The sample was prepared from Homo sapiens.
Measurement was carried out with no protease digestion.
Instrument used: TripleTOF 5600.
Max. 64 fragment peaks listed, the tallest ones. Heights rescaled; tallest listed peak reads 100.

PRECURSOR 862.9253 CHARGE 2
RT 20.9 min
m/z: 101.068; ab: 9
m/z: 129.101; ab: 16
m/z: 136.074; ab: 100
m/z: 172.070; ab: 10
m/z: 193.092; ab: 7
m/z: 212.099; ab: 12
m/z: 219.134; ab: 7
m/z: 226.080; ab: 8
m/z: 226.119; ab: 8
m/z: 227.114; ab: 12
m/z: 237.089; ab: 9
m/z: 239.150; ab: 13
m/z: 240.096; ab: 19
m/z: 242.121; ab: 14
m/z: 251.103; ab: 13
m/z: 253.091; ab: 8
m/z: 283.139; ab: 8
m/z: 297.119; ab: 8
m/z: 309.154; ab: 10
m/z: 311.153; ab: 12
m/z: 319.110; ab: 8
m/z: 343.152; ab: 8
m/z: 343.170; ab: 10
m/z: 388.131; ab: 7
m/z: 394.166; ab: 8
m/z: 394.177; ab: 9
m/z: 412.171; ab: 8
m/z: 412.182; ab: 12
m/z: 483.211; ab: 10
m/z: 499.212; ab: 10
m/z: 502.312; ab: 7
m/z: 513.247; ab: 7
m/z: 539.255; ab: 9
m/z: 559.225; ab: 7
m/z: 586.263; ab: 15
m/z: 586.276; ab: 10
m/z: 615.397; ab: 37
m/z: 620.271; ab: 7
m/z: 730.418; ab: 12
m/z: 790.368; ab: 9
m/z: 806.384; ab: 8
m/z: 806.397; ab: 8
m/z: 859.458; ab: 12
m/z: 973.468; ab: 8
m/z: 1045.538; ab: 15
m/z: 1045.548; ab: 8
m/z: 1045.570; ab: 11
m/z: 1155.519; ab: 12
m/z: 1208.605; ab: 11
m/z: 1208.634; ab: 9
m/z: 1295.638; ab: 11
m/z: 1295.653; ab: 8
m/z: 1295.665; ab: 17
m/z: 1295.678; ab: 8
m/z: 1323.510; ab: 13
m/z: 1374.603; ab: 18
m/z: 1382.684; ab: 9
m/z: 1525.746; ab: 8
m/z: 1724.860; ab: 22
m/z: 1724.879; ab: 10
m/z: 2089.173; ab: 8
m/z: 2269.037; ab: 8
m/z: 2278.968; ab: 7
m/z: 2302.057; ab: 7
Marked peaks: 502.312 = y4, 615.397 = y5 +L, 730.418 = y6 +D, 859.458 = y7 +E, 1045.538 = y8 +W, 1208.605 = y9 +Y, 1295.638 = y10 +S, 1382.684 = y11 +S, 806.397 = y14++ +AGT, 242.121 = b3 +[+42.0106]-AAG, 343.170 = b4 +T, 412.182 = b5-H2O, 499.212 = b6-H2O, 136.074 = immonium Y
Leading candidate: [+42.0106]-AAGTSSYWEDLRKQA 99%
PTMs: acetylation on the N-terminus
Monoisotopic mass: 1723.8166 Da
Mass error: +11.3 ppm
Explained intensity: 35%
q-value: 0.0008
Source protein: Golgi SNAP receptor complex member 1 (GOSR1, O95249)
Order not fixed by the main ion series: A2-G3, R12-A15